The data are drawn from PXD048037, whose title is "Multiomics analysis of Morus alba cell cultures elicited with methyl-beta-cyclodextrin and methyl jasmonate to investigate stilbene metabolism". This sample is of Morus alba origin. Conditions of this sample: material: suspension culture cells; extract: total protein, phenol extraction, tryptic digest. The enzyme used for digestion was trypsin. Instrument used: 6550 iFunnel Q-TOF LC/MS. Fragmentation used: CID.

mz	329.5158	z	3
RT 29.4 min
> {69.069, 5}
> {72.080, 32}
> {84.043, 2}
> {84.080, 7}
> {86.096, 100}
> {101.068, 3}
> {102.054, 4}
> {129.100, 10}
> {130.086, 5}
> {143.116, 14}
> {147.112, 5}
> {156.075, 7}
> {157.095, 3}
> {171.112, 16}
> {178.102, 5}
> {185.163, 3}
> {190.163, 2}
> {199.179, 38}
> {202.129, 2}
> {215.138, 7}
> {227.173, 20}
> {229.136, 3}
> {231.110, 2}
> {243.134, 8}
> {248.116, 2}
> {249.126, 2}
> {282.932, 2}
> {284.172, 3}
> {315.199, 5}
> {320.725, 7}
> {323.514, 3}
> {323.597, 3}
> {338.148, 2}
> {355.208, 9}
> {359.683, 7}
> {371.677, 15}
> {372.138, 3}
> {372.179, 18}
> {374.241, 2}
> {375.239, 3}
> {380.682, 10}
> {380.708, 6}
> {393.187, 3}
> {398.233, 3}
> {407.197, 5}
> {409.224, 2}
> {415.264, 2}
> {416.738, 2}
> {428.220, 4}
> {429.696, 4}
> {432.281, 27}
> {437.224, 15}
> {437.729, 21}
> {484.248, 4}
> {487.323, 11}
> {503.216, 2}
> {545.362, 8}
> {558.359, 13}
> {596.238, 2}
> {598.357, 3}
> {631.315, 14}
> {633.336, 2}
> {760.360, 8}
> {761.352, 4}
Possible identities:
  IIEFEAHK, very high
Modified residues: none; Formula: C46H71N11O13; Cleavages seen: 7 of 7; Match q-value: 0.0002; Source protein: Beta'-coat protein (L484_019430, W9S4T4); Measured neutral mass: 985.526 Da; Order taken from the database: none
Marked peaks:
> {69.069, 5} [?]
> {72.080, 32} [?]
> {84.043, 2} [Imm-E-H2O]
> {84.080, 7} [Imm-K-NH3]
> {86.096, 100} [Imm-L/I]
> {101.068, 3} [?]
> {102.054, 4} [Imm-E]
> {129.100, 10} [y1-H2O]
> {130.086, 5} [y1-NH3]
> {143.116, 14} [?]
> {147.112, 5} [y1]
> {156.075, 7} [?]
> {157.095, 3} [?]
> {171.112, 16} [?]
> {178.102, 5} [?]
> {185.163, 3} [?]
> {190.163, 2} [?]
> {199.179, 38} [a2]
> {202.129, 2} [?]
> {215.138, 7} [IE-CO internal]
> {227.173, 20} [b2]
> {229.136, 3} [?]
> {231.110, 2} [?]
> {243.134, 8} [IE internal]
> {248.116, 2} [?]
> {249.126, 2} [?]
> {282.932, 2} [?]
> {284.172, 3} [y2]
> {315.199, 5} [?]
> {320.725, 7} [?]
> {323.514, 3} [precursor-H2O+++]
> {323.597, 3} [?]
> {338.148, 2} [?]
> {355.208, 9} [y3]
> {359.683, 7} [?]
> {371.677, 15} [y6-H2O++]
> {372.138, 3} [?]
> {372.179, 18} [?]
> {374.241, 2} [?]
> {375.239, 3} [?]
> {380.682, 10} [y6++]
> {380.708, 6} [?]
> {393.187, 3} [?]
> {398.233, 3} [?]
> {407.197, 5} [?]
> {409.224, 2} [?]
> {415.264, 2} [?]
> {416.738, 2} [?]
> {428.220, 4} [y7-H2O++]
> {429.696, 4} [?]
> {432.281, 27} [?]
> {437.224, 15} [y7++]
> {437.729, 21} [?]
> {484.248, 4} [y4]
> {487.323, 11} [?]
> {503.216, 2} [?]
> {545.362, 8} [?]
> {558.359, 13} [?]
> {596.238, 2} [?]
> {598.357, 3} [?]
> {631.315, 14} [y5]
> {633.336, 2} [?]
> {760.360, 8} [y6]
> {761.352, 4} [?]